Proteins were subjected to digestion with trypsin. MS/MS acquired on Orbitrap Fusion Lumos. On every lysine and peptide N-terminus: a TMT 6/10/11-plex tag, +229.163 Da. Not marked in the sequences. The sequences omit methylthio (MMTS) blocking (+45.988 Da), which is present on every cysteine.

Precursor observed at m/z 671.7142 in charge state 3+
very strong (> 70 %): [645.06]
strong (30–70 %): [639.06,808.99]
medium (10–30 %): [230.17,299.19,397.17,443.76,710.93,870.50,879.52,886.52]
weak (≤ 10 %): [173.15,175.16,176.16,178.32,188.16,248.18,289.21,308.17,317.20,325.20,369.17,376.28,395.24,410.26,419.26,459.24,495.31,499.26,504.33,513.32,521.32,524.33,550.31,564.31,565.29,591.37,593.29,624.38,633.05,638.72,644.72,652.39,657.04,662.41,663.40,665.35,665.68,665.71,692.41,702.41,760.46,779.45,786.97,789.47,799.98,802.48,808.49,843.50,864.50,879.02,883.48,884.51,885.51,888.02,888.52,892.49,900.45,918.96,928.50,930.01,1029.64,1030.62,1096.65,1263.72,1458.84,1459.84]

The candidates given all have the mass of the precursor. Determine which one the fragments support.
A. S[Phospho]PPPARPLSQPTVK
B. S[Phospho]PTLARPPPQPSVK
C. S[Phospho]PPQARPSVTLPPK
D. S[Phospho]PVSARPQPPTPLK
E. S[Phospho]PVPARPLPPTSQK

E (S[Phospho]PVPARPLPPTSQK). How many b and y ions match? 6 for A, 5 for B, 4 for C, 6 for D and 17 for E.

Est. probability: 99%
Peak assignments: y1 (376.28); y2 (504.33); y3 (591.37); y4 (692.41); y5 (789.47); y5++ (395.24); y6 (886.52); y6++ (443.76); y8 (1096.65); y10++ (662.41); y11++ (710.93); y12++ (760.46); y13++ (808.99); b1 (397.17); b3 (593.29); b6++ (459.24); b8++ (564.31); y11-NH3++ (702.41); y13-H2O++ (799.98); b3-H3PO4 (495.31); b5-H3PO4 (663.40); b6-NH3 (900.45); b6-H3PO4++ (410.26); b7-NH3++ (499.26); b8-H3PO4 (1029.64); a1 (369.17); a3 (565.29); precursor-H3PO4+++ (639.06); precursor-H2O+++ (665.71); internal PAR (325.20); internal PVPAR (521.32); cleaved tag (230.17)